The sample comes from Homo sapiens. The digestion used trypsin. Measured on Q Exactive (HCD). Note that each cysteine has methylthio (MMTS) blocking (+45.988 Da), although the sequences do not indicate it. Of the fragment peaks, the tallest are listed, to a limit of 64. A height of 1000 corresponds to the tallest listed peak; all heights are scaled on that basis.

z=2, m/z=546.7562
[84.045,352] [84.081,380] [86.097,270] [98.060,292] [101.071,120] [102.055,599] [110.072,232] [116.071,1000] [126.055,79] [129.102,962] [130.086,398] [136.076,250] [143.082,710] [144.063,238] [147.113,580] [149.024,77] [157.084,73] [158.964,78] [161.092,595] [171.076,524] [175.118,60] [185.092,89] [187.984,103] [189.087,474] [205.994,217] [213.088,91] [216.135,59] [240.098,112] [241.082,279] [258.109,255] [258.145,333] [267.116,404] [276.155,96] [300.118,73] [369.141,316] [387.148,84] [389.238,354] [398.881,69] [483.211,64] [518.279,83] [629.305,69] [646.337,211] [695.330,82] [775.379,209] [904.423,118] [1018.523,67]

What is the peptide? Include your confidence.
STEEQELEK - 99%

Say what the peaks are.
ion	m/z
y1	147.113
y2	276.155
y3	389.238
y4	518.279
y5	646.337
y6	775.379
y7	904.423
b2	189.087
y1-H2O	129.102
y1-NH3	130.086
y2-H2O	258.145
y5-NH3	629.305
b2-H2O	171.076
b3-H2O	300.118
a2	161.092
internal EEQ-H2O	369.141
internal EEQ	387.148
imm(E-H2O)	84.045
imm(K-NH3)	84.081
imm(L/I)	86.097
imm(Q)	101.071
imm(E)	102.055

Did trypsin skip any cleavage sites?
No, none.